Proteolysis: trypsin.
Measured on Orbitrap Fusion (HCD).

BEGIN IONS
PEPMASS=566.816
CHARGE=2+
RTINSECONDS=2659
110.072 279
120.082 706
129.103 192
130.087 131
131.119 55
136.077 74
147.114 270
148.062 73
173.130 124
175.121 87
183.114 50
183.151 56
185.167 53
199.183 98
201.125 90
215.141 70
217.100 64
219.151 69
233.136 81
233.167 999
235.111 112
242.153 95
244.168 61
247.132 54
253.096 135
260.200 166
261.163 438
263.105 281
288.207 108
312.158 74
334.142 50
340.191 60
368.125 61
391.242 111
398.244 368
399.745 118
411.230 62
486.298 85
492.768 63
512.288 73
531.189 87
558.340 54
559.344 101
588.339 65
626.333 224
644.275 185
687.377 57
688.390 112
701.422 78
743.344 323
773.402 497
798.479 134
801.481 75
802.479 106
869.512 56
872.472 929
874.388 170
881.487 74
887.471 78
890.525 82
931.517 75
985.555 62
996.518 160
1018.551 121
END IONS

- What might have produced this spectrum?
    FIVFNNPGPK (prob. 99%)

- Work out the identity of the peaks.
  {"233.167": "a2", "872.472": "y8", "120.082": "F immonium", "773.402": "y7", "261.163": "b2", "398.244": "y4", "147.114": "y1", "626.333": "y6", "129.103": "y1-H2O", "130.087": "y1-NH3", "512.288": "y5", "985.555": "y9", "244.168": "y2"}

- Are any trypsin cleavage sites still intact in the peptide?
  No.

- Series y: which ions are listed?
  y1, y2, y4, y5, y6, y7, y8 and y9.

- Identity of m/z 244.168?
  The ion y2 accounts for m/z 244.168: the last 2 residues (PK), charge 1+.